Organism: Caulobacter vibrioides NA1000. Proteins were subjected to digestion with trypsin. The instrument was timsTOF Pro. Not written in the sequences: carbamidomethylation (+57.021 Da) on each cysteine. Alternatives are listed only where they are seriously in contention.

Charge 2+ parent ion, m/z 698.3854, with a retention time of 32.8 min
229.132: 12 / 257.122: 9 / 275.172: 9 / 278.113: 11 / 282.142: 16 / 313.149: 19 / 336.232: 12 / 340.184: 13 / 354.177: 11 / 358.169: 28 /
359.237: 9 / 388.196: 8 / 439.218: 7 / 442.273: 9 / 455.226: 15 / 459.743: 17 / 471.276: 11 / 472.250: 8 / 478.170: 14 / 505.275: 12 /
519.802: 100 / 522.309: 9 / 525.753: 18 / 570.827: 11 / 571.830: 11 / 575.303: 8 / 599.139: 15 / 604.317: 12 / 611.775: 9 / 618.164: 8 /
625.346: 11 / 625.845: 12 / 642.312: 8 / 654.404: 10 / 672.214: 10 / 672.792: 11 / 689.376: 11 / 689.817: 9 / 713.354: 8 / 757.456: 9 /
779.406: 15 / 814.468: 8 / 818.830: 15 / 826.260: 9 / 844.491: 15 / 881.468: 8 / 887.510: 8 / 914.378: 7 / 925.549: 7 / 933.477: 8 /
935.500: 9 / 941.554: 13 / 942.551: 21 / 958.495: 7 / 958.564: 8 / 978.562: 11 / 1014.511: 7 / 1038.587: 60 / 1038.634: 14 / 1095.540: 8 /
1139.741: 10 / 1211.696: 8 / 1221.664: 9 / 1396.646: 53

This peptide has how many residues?
It has 14 residues.

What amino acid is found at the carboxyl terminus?
Arginine, i.e. R.

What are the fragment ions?
a3 at 229.13 | b3 at 257.12 | b4 at 358.17 | y3 at 359.24 | b5 at 455.23 | y9++ at 471.28 | y10++ at 519.80 | y12-H2O++ at 625.35 | y12-NH3++ at 625.85 | prec-H2O++ at 689.38 | y7 at 757.46 | y8 at 844.49 | y9 at 941.55 | y10 at 1038.59 | b13 at 1221.66

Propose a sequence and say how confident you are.
AGQTPPSGLVEIAR
Chance of being right: 99%

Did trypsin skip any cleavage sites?
None were missed.

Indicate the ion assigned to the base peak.
The peak at m/z 519.802 comes from y10++, that is, the last 10 residues (PPSGLVEIAR), charge 2+.

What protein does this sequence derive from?
Phosphoglycerate mutase (CCNA_02152, A0A0H3C9Z2), residues 69 to 82.